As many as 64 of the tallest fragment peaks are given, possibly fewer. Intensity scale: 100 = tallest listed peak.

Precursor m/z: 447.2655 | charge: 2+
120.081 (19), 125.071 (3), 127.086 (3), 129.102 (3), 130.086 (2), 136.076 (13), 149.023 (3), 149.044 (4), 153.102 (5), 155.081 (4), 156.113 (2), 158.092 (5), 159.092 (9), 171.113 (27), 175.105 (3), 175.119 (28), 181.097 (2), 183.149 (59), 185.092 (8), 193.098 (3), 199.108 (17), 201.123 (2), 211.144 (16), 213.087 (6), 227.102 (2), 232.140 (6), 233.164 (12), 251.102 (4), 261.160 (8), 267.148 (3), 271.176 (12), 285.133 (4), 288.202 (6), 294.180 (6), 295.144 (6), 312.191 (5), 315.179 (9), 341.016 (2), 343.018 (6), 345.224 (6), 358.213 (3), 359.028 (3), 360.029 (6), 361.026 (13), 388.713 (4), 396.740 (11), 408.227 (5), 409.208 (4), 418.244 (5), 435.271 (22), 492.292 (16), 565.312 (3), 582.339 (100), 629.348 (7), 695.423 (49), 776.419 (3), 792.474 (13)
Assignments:
120.081	F immonium
158.092	y1-NH3
171.113	a2
175.119	y1
181.097	b2-H2O
183.149	internal PI-CO
199.108	b2
211.144	internal PI
233.164	internal IF-CO
261.160	internal IF
267.148	internal FF-CO
271.176	y2-NH3
288.202	y2
294.180	b3-H2O
295.144	internal FF
312.191	b3
358.213	internal PIF
396.740	y6 2+
408.227	internal IFF
418.244	y3-NH3
435.271	y3
565.312	y4-NH3
582.339	y4
695.423	y5
792.474	y6
Best hit: TPIFFIR, confident
Precursor error: -0.7 ppm; Matched intensity: 72%; Bond coverage: 6 of 6; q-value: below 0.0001; Measured neutral mass: 892.516 Da; Peptide ends: one end was not made by the enzyme; Order not fixed by the main ion series: none

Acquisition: Species of origin: Mus musculus. Kidney mitochondrial membranes (20 µg) digested with trypsin in 0.5% deoxycholate for 48 h; deoxycholate removed by ethyl acetate extraction; nano C18 reverse-phase LC, 84 min gradient; Q Exactive Plus, HCD top-10 DDA, label-free. The enzyme used for digestion was trypsin. Peptide fragmentation: HCD.